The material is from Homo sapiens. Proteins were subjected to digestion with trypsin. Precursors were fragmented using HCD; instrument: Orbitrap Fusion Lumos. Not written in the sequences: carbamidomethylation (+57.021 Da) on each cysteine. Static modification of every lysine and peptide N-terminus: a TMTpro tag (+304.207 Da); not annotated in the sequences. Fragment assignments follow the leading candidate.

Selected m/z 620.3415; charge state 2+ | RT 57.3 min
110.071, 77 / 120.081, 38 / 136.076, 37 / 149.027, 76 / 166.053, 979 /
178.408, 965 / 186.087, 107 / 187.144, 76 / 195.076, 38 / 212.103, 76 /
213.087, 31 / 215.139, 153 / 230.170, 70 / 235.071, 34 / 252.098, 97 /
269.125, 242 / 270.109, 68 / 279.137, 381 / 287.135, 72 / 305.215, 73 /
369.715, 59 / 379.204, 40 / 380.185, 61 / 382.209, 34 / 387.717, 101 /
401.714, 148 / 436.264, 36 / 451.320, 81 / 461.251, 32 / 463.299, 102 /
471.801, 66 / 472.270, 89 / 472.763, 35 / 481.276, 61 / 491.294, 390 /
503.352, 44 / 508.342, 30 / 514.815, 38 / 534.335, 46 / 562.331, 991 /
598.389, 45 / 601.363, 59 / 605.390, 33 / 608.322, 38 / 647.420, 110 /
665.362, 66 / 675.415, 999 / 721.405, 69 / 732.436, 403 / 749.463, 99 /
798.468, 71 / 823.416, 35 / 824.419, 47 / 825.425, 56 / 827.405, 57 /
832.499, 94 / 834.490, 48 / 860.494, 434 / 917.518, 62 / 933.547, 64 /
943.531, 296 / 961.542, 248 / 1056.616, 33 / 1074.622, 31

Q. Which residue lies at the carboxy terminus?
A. M, that is, methionine.

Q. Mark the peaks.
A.
- 166.053: y(1) +M[Oxidation]
- 279.137: y(2) +L
- 380.185: y(3) +T
- 491.294: b(1) +W
- 562.331: b(2) +A
- 675.415: b(3) +I
- 732.436: b(4) +G
- 860.494: b(5) +Q
- 961.542: b(6) +T
- 1074.622: b(7) +L
- 215.139: y(2)-CH4SO
- 943.531: b(6)-H2O
- 1056.616: b(7)-H2O
- 463.299: a(1)
- 534.335: a(2)
- 647.420: a(3)
- 832.499: a(5)
- 933.547: a(6)
- 186.087: internal GQ
- 269.125: internal GQT-H2O
- 287.135: internal GQT
- 305.215: intact tag

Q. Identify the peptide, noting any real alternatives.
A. WAIGQTLM[Oxidation]
Estimated confidence: almost certain

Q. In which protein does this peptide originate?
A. COMM domain-containing protein 7 (COMMD7, Q86VX2), residues 123 to 130.

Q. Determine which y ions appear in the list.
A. y1, y2 and y3.

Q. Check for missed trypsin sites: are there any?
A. No missed cleavages.